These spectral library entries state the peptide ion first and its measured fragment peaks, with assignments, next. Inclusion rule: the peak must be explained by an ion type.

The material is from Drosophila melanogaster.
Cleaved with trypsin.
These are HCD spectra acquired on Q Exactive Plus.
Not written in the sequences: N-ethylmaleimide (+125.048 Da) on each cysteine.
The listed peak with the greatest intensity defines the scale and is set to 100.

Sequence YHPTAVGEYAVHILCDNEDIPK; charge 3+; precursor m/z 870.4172
226.155(6) <y2-18>
244.166(32) <y2>
270.145(2) <PTA internal>
273.135(20) <a2>
301.130(100) <b2>
357.250(7) <y3>
369.213(3) <PTAV internal>
472.276(2) <y4>
555.277(2) <PTAVGE internal>
663.317(4) <b12(2+)>
669.337(2) <b6>
711.340(3) <y11(2+)>
715.362(4) <y6>
770.378(3) <y20(3+)>
1056.009(2) <y18(2+)>
1056.508(4) <y18(2+) isotope>
1058.447(6) <y8>
1089.499(3) <b10>
1106.533(3) <y19(2+)>
1127.000(5) <b19(2+)>
1146.056(4) <y20-18(2+)>
1155.060(64) <y20(2+)>
1171.530(12) <y9>
1183.539(2) <b20(2+)>
1188.567(4) <b11>
1284.615(7) <y10>
1421.671(8) <y11>
1520.740(3) <y12>
1591.781(2) <y13>
1754.839(2) <y14>
1940.918(2) <y16>
Certainty: confident

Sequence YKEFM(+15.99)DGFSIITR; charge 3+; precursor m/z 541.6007
120.081(93) <F immonium>
136.076(71) <Y immonium>
158.092(4) <y1-17>
173.129(26) <SI-28 internal>
175.119(27) <y1>
183.113(5) <SI-18 internal>
187.144(4) <IT-28 internal>
197.129(65) <IT-18 internal>
201.123(29) <SI internal>
207.113(22) <FS-28 internal>
215.139(4) <IT internal>
235.108(11) <FS internal>
259.140(7) <y2-17>
276.167(18) <y2>
292.165(7) <b2>
389.251(92) <y3>
421.208(7) <b3>
502.335(37) <y4>
589.367(100) <y5>
736.437(23) <y6>
793.456(6) <y7>
823.361(5) <b7-64>
887.358(16) <b7>
908.484(6) <y8>
1034.428(5) <b8>
1103.450(5) <b9-18>
1121.460(6) <b9>
Certainty: confident